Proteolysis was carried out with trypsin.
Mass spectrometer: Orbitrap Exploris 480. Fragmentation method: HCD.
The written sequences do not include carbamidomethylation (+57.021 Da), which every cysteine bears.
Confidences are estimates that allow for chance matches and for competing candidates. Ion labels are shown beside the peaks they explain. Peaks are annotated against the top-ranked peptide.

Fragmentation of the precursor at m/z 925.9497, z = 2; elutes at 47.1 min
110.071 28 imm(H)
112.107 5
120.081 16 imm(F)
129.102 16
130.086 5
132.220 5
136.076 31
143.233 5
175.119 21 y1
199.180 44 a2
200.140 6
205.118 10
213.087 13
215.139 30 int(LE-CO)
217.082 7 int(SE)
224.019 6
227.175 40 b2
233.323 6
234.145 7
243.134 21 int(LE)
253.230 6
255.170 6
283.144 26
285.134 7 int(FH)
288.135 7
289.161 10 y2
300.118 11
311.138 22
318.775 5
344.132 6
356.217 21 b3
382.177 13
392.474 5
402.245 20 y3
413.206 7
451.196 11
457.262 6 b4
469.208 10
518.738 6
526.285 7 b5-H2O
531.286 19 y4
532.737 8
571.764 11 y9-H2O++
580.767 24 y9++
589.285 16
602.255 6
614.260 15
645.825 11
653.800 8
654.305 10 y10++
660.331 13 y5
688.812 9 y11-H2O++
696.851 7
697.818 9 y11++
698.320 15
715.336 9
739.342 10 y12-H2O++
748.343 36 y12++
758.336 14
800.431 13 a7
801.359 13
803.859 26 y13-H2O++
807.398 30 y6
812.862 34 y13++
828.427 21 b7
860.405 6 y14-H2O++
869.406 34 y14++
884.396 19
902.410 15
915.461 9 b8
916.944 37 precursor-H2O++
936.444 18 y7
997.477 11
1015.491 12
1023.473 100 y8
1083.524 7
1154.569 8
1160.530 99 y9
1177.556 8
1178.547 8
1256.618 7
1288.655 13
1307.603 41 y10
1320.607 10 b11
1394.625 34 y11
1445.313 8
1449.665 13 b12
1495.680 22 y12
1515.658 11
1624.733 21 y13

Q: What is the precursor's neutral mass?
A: With 1.00728 as the proton mass, (m/z − 1.00728) × 2 = 1849.885 Da.

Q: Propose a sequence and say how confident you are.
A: {"ILETSFHSEFEEINR": "firm, 99%"}

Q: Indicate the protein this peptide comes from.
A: Beta-conglycinin beta subunit 1 (CG-4, P25974, Glycine max), residues 180 to 194; it is shared, with other genes numbering 3.

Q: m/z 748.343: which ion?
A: It is y12++ at m/z 748.343: the last 12 residues (TSFHSEFEEINR), charge 2+.